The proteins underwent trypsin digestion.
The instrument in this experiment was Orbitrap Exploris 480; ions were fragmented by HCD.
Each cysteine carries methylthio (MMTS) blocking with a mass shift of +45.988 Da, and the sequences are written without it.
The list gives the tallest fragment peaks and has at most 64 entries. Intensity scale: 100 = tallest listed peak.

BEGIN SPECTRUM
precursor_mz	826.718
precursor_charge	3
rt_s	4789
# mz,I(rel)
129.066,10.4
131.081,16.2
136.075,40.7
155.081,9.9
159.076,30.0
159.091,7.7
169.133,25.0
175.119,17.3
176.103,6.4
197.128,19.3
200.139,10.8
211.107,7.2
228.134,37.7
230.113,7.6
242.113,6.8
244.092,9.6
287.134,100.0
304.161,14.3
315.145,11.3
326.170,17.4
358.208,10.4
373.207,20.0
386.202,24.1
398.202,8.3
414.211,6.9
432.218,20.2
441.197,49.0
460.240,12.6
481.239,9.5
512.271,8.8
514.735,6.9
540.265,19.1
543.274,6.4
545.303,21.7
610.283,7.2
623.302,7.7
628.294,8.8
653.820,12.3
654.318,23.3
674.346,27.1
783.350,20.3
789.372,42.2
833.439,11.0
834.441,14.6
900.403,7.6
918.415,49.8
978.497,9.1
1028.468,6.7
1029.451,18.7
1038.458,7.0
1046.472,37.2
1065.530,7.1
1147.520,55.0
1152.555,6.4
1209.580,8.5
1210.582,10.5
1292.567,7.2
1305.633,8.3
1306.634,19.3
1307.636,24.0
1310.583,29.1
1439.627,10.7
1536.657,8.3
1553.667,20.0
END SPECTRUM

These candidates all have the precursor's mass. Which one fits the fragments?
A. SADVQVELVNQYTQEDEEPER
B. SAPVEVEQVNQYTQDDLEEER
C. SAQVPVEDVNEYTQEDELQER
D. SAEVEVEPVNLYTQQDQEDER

Answer: C

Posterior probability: 90%
Peak labels:
175.119  y1
304.161  y2
432.218  y3
545.303  y4
674.346  y5
789.372  y6
918.415  y7
1046.472  y8
1147.520  y9
1310.583  y10
1439.627  y11
1553.667  y12
159.076  b2
287.134  b3
386.202  b4
414.211  y3-18
900.403  y7-18
1028.468  y8-18
1029.451  y8-17
514.735  y8-18^2
1292.567  y10-18
1038.458  y17-17^2
131.081  a2
358.208  a4
169.133  internal VP-28
197.128  internal VP
200.139  internal QV-28
228.134  internal QV
230.113  internal TQ
244.092  internal NE
326.170  internal PVE
441.197  internal PVED
540.265  internal PVEDV
136.075  Imm-Y